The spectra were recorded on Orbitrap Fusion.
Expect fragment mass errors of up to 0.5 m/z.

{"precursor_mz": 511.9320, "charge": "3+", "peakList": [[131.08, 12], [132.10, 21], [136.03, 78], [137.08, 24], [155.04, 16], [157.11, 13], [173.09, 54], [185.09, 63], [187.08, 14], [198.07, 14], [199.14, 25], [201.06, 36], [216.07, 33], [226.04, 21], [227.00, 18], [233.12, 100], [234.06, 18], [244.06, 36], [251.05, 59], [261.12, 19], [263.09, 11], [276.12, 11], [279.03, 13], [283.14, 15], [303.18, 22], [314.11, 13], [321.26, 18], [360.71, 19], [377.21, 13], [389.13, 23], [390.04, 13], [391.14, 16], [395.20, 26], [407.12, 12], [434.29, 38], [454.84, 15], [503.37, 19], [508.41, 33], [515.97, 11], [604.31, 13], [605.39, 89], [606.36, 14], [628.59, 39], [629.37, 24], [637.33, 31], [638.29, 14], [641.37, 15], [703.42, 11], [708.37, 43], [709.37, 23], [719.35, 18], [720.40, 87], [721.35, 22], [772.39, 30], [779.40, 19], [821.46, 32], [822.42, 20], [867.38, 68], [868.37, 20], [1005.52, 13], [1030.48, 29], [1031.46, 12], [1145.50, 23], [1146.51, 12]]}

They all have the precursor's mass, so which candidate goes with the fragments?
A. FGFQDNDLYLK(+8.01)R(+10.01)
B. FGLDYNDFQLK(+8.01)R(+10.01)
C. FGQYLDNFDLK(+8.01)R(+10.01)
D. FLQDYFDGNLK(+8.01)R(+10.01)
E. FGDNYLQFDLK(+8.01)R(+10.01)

Choice D (FLQDYFDGNLK(+8.01)R(+10.01)). The b and y ions that match come to 4 for A, 4 for B, 3 for C, 14 for D and 3 for E.

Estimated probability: 99%
Fragment assignments:
136.03: imm. Y
185.09: y1
233.12: a2
261.12: b2
303.18: y2-H2O or y5 2+
321.26: y2
360.71: y6 2+
389.13: b3
434.29: y3
515.97: y8 2+
605.39: y5
606.36: y5 isotope
637.33: y10 2+
720.40: y6
721.35: y6 isotope
867.38: y7
868.37: y7 isotope
1030.48: y8
1031.46: y8 isotope
1145.50: y9
1146.51: y9 isotope